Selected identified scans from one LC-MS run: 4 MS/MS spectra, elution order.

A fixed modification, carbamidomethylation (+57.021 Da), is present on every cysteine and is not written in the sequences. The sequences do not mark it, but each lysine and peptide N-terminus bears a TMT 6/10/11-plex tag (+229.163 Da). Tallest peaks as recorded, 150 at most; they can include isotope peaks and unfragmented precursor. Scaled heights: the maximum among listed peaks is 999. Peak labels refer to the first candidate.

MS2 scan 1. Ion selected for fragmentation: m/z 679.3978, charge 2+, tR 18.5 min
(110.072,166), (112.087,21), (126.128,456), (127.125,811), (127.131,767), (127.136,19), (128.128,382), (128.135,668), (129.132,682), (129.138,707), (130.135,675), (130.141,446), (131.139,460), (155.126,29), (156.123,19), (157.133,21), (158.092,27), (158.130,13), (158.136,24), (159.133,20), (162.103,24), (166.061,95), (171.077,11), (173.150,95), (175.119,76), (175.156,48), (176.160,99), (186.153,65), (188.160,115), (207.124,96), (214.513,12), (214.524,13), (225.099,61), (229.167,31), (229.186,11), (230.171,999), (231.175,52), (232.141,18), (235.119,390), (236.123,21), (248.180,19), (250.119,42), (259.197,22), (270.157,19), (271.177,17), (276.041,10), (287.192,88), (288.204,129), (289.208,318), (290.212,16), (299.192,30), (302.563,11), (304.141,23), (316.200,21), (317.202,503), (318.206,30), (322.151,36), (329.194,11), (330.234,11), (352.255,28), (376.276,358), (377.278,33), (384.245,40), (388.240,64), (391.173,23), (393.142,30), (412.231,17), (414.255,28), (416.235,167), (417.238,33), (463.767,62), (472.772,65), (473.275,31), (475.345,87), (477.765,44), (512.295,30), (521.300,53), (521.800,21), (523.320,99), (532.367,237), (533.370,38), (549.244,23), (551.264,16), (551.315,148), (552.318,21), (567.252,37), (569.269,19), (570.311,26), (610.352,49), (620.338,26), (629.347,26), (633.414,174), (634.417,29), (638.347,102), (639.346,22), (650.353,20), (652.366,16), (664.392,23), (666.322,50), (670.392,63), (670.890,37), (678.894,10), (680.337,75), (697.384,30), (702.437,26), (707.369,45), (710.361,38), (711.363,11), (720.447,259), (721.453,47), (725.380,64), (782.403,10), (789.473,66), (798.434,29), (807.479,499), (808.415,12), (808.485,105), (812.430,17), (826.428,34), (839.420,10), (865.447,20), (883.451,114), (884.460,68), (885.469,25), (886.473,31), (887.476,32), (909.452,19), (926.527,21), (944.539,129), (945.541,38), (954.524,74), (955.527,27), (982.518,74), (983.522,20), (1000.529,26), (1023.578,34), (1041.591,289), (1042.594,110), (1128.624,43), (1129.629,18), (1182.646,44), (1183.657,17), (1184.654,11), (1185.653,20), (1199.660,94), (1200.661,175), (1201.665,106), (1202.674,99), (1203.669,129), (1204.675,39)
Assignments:
ion	m/z
imm H	110.072
reporter	126.128
reporter	127.125
reporter	127.131
reporter	127.136
reporter	128.128
reporter	128.135
reporter	129.132
reporter	129.138
reporter	130.135
reporter	130.141
reporter	131.139
int(PH-CO)	207.124
int(HS)	225.099
whole tag	230.171
whole tag isotope	231.175
int(PH)	235.119
int(PH) isotope	236.123
a1+	289.208
a1+ isotope	290.212
int(PHS-H2O)	304.141
b1+	317.202
b1+ isotope	318.206
int(PHS)	322.151
y1+	376.276
y1+ isotope	377.278
b2+	414.255
y7-H2O++	463.767
y7++	472.772
y7++ isotope	473.275
y2+	475.345
y8-H2O++	512.295
y8++	521.300
y8++ isotope	521.800
a3+	523.320
y3+	532.367
y3+ isotope	533.370
b3+	551.315
b3+ isotope	552.318
int(PHSSTG)	567.252
a4+	610.352
b4-H2O+	620.338
y4+	633.414
y4+ isotope	634.417
b4+	638.347
b4+ isotope	639.346
precursor-H2O++	670.392
precursor-H2O++ isotope	670.890
a5+	697.384
y5-H2O+	702.437
b5-H2O+	707.369
y5+	720.447
y5+ isotope	721.453
b5+	725.380
y6-H2O+	789.473
a6+	798.434
y6+	807.479
b6-H2O+	808.415
y6+ isotope	808.485
b6+	826.428
b7+	883.451
b7+ isotope	884.460
b7+ 2nd isotope	885.469
y7-H2O+	926.527
y7+	944.539
y7+ isotope	945.541
a8+	954.524
a8+ isotope	955.527
b8+	982.518
b8+ isotope	983.522
y8-H2O+	1023.578
y8+	1041.591
y8+ isotope	1042.594
Top hit: SPHSSTGVK
P(correct): 99%
PTMs: only the fixed ones | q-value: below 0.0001 | Species: Mus musculus | Precursor neutral mass: 1356.781 Da | Stretches of unproven order: none

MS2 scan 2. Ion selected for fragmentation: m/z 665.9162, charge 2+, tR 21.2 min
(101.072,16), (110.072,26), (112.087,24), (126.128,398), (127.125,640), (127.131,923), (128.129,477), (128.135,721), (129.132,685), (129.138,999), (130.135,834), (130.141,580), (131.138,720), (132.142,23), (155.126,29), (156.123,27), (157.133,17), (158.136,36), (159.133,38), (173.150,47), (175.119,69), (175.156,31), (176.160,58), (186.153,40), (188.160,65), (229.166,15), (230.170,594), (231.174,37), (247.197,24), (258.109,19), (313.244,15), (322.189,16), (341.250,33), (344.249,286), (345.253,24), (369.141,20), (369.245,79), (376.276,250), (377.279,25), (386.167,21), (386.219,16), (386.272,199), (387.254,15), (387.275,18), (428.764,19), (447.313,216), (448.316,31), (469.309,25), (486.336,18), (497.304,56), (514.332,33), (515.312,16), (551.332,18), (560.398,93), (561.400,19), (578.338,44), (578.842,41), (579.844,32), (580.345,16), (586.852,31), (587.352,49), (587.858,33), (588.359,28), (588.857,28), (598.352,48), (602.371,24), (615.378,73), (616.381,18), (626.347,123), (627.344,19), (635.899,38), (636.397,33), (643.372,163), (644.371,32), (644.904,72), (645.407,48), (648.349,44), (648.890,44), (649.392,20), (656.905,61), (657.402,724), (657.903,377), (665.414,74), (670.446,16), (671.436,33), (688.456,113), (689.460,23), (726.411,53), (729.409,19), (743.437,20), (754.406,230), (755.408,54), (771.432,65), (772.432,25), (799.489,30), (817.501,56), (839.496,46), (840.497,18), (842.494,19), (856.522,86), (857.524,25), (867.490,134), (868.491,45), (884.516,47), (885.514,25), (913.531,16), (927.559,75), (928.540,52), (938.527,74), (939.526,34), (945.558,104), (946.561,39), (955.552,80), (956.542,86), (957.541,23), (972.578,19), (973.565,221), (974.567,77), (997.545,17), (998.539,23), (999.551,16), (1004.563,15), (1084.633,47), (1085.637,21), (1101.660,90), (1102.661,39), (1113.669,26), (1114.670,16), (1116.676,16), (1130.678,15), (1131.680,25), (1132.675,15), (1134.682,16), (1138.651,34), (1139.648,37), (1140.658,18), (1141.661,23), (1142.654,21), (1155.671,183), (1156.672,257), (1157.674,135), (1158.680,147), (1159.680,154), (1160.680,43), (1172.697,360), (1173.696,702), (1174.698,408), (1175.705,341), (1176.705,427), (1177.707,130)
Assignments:
ion	m/z
imm Q	101.072
imm R-NH3	112.087
reporter	126.128
reporter	127.125
reporter	127.131
reporter	128.129
reporter	128.135
reporter	129.132
reporter	129.138
reporter	130.135
reporter	130.141
reporter	131.138
reporter isotope	132.142
whole tag	230.170
whole tag isotope	231.174
y1+	376.276
y1+ isotope	377.279
int(QEQ)	386.167
b4++	386.219
b1+	386.272
b1+ isotope	387.275
y2+	447.313
y2+ isotope	448.316
a2+	486.336
b2-NH3+	497.304
b2+	514.332
y3+	560.398
y3+ isotope	561.400
a3+	615.378
a3+ isotope	616.381
b3-NH3+	626.347
b3+	643.372
b3+ isotope	644.371
precursor-H2O++	656.905
precursor-NH3++	657.402
precursor-NH3++ isotope	657.903
y4-H2O+	670.446
y4-NH3+	671.436
y4+	688.456
y4+ isotope	689.460
a4+	743.437
b4-NH3+	754.406
b4-NH3+ isotope	755.408
b4+	771.432
b4+ isotope	772.432
y5-H2O+	799.489
y5+	817.501
a5+	856.522
a5+ isotope	857.524
b5-NH3+	867.490
b5-NH3+ isotope	868.491
b5+	884.516
b5+ isotope	885.514
a6+	927.559
y6-NH3+	928.540
b6-NH3+	938.527
b6-NH3+ isotope	939.526
y6+	945.558
y6+ isotope	946.561
b6+	955.552
Top hit: RQEQIAK
P(correct): 99%
PTMs: only the fixed ones | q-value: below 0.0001 | Species: Mus musculus | Precursor neutral mass: 1329.818 Da | Stretches of unproven order: none

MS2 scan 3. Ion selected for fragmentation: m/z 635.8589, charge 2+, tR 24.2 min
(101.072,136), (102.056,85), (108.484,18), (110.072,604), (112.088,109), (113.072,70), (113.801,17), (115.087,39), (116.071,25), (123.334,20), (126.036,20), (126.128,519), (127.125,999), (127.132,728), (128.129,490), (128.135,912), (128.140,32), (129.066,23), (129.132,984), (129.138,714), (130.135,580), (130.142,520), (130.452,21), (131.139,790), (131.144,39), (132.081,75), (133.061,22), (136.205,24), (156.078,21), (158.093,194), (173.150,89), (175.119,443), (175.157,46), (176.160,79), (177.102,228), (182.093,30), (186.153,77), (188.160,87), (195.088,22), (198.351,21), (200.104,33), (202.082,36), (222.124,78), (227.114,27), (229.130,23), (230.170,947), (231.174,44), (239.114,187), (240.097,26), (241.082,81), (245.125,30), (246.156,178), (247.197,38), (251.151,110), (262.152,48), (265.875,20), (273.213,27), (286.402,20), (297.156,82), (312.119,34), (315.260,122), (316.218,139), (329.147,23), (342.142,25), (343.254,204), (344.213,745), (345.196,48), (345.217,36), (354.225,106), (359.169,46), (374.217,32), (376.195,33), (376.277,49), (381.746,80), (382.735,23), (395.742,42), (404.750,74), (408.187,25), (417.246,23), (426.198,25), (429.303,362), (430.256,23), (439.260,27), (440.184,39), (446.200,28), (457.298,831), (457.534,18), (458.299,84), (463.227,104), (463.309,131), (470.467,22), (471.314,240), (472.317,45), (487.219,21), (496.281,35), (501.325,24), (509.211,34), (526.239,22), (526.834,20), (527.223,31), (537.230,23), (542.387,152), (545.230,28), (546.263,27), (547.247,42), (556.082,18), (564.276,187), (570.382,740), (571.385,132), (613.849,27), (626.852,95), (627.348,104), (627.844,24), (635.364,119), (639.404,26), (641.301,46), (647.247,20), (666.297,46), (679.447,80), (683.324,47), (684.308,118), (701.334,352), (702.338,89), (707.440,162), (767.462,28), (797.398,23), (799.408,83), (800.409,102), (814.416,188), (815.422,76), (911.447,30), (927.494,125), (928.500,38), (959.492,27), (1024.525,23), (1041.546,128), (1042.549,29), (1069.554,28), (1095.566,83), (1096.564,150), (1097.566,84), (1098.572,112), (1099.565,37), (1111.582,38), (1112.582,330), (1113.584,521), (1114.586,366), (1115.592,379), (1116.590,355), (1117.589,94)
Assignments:
ion	m/z
imm H	110.072
imm R-NH3	112.088
reporter	126.128
reporter	127.125
reporter	127.132
reporter	128.129
reporter	128.135
reporter	128.140
reporter	129.132
reporter	129.138
reporter	130.135
reporter	130.142
reporter	131.139
reporter	131.144
y1-NH3+	158.093
y1+	175.119
int(SN)	202.082
whole tag	230.170
whole tag isotope	231.174
int(HT)	239.114
y2-NH3+	245.125
int(IH)	251.151
y2+	262.152
a1+	316.218
b1+	344.213
b1+ isotope	345.217
b4++	354.225
y3-NH3+	359.169
y3+	376.195
b5-H2O++	395.742
b5++	404.750
a2+	429.303
b6-H2O++	439.260
y4-NH3+	446.200
b2+	457.298
b2+ isotope	458.299
y4+	463.227
b7-H2O++	496.281
a3+	542.387
y5-H2O+	546.263
y5-NH3+	547.247
y5+	564.276
b3+	570.382
b3+ isotope	571.385
precursor-H2O++	626.852
precursor-NH3++	627.348
precursor-NH3++ isotope	627.844
a4+	679.447
y6-H2O+	683.324
y6-NH3+	684.308
y6+	701.334
y6+ isotope	702.338
b4+	707.440
y7-NH3+	797.398
y7+	814.416
y7+ isotope	815.422
y8+	927.494
y8+ isotope	928.500
Top hit: NLIHTSNSR
P(correct): 99%
PTMs: only the fixed ones | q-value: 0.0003 | Species: Mus musculus | Precursor neutral mass: 1269.703 Da | Stretches of unproven order: none

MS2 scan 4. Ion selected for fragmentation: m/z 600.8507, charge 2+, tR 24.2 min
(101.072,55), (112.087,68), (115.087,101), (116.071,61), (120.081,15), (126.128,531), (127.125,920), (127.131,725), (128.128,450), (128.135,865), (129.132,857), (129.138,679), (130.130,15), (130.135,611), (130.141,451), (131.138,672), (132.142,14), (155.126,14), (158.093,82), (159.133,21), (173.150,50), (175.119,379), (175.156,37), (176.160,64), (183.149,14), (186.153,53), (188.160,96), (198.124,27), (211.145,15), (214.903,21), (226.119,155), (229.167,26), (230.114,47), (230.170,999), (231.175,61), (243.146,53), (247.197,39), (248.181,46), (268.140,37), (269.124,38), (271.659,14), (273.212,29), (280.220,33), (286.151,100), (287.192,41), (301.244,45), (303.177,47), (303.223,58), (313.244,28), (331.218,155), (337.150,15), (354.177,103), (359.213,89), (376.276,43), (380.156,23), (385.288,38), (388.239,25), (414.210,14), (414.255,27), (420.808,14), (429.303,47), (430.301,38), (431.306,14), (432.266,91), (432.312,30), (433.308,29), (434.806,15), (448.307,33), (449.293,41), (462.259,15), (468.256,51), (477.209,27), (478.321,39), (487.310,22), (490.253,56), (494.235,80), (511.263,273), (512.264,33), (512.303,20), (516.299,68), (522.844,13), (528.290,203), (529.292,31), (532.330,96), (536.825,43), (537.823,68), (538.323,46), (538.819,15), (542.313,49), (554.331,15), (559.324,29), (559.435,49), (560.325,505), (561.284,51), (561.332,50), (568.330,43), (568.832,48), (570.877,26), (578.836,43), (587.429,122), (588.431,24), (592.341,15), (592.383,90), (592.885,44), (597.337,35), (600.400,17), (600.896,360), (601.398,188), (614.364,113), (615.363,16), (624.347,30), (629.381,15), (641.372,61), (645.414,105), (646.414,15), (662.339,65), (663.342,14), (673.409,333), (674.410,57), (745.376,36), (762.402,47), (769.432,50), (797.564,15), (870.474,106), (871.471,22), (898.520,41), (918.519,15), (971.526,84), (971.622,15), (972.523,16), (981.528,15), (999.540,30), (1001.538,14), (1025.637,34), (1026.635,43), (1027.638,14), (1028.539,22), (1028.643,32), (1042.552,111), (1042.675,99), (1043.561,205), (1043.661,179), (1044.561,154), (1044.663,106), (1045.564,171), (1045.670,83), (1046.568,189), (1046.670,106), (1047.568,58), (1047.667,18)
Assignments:
ion	m/z
imm Q	101.072
imm R-NH3	112.087
reporter	126.128
reporter	127.125
reporter	127.131
reporter	128.128
reporter	128.135
reporter	129.132
reporter	129.138
reporter	130.130
reporter	130.135
reporter	130.141
reporter	131.138
reporter isotope	132.142
y1-NH3+	158.093
y1+	175.119
whole tag	230.170
whole tag isotope	231.175
y2-NH3+	286.151
y2+	303.177
a1+	303.223
b1+	331.218
int(PQQ)	354.177
y3-NH3+	414.210
b2-H2O+	414.255
b2+	432.266
y4-NH3+	511.263
y4-NH3+ isotope	512.264
y4+	528.290
y4+ isotope	529.292
a3+	532.330
b3-H2O+	542.313
b3+	560.325
b3+ isotope	561.332
precursor-NH3++	592.341
y5-NH3+	624.347
y5+	641.372
a4+	645.414
a4+ isotope	646.414
b4+	673.409
b4+ isotope	674.410
y6+	769.432
y7+	870.474
y7+ isotope	871.471
b6+	898.520
Top hit: TTQLPQQR
P(correct): 99%
PTMs: only the fixed ones | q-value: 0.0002 | Precursor neutral mass: 1199.687 Da | Stretches of unproven order: P5-Q6

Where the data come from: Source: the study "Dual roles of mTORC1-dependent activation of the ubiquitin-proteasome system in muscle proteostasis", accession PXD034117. The sample was taken from Mus musculus. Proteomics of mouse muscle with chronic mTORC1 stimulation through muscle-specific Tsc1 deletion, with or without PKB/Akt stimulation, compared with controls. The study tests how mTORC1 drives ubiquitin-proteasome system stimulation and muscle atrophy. Sample conditions: material: skeletal muscle. Digested with trypsin. MS used: Q Exactive HF.